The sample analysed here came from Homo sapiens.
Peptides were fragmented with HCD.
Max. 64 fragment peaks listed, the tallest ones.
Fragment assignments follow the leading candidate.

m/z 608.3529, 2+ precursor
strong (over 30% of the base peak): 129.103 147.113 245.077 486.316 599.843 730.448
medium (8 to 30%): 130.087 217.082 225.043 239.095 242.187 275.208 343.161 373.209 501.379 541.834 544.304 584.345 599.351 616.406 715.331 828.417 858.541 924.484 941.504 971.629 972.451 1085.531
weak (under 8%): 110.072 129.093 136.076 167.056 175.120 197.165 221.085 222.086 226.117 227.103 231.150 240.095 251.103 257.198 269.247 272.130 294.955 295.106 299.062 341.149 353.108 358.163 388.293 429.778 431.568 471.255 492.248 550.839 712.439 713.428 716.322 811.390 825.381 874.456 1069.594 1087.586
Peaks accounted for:
- y1-18, 129.10
- y1-17, 130.09
- y1, 147.11
- a2, 217.08
- int. LK, 242.19
- b2, 245.08
- y2-18, 257.20
- y2, 275.21
- int. NDL, 343.16
- b3, 358.16
- y3, 388.29
- y7^2, 429.78
- b8^2, 471.26
- y8^2, 486.32
- y4, 501.38
- y9-18^2, 541.83
- y9^2, 550.84
- precursor-18^2, 599.35
- precursor-17^2, 599.84
- y5, 616.41
- y6-18, 712.44
- y6-17, 713.43
- b6, 715.33
- y6, 730.45
- b7-17, 811.39
- b7, 828.42
- y7, 858.54
- b8-17, 924.48
- b8, 941.50
- y8, 971.63
- b9, 1069.59
Possible identities:
- DELKNDLLKK	99%
Mods: none
Chemical formula: C53H94N14O18
Calculated monoisotopic mass: 1214.6871 Da
Intensity explained: 74%
Bond coverage: 9 of 9
Protein match: AMSH-like protease (STAMBPL1, Q96FJ0)
Neutral mass: 1214.691 Da